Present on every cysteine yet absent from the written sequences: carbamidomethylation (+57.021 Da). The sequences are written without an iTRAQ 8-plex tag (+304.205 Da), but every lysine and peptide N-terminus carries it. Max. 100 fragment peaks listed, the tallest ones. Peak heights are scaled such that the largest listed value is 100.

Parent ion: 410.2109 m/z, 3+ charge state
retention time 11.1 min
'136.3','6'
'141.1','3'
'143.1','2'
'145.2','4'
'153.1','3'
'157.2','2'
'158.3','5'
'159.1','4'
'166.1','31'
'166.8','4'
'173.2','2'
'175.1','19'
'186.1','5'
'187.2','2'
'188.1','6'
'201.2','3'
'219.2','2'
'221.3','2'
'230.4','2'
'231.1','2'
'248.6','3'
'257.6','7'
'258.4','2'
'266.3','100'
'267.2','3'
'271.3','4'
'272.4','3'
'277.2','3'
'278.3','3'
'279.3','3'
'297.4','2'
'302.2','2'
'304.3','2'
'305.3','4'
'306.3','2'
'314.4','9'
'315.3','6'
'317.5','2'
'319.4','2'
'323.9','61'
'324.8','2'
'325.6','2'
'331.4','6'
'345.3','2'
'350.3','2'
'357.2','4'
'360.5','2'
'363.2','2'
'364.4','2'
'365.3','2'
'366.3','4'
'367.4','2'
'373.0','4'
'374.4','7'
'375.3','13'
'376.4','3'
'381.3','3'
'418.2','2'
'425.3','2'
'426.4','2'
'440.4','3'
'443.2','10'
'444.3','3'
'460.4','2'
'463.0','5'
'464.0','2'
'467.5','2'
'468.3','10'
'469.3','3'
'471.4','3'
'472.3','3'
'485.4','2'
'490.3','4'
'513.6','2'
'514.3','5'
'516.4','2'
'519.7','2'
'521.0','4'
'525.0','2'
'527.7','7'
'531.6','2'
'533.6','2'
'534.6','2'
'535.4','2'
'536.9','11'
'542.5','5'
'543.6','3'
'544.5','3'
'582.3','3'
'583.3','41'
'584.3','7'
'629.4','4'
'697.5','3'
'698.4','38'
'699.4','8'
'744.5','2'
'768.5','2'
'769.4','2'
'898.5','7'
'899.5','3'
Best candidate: YDDAERR
Probability: 99%
Chemical formula: C44[13C]7H81N16[15N]O18
Calculated mass: 1227.6151 Da
Intensity explained: 58%
Bonds covered: 6 of 6
Neutral mass: 1227.611 Da
Order not shown by the fragments: none
What each peak is:
  175.1 y(1)+
  331.4 y(2)+
  166.1 y(2)++
  460.4 y(3)+
  266.3 y(4)++
  323.9 y(5)++
  468.3 b(1)+
  583.3 b(2)+
  698.4 b(3)+
  769.4 b(4)+
  898.5 b(5)+
  314.4 y(2)-NH3+
  443.2 y(3)-NH3+
  444.3 y(3)-NH3+ 13C
  469.3 b(1)+ 13C
  584.3 b(2)+ 13C
  699.4 b(3)+ 13C
  899.5 b(5)+ 13C

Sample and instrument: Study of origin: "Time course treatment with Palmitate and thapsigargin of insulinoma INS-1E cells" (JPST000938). Source species: Rattus rattus. Sample conditions: material: INS-1E insulinoma cells; strain: INS-1E. The enzyme used for digestion was trypsin. Fragmentation was carried out by CID, with LTQ Orbitrap Velos as the instrument. Fragment masses are of low resolution, good to about 0.5 m/z.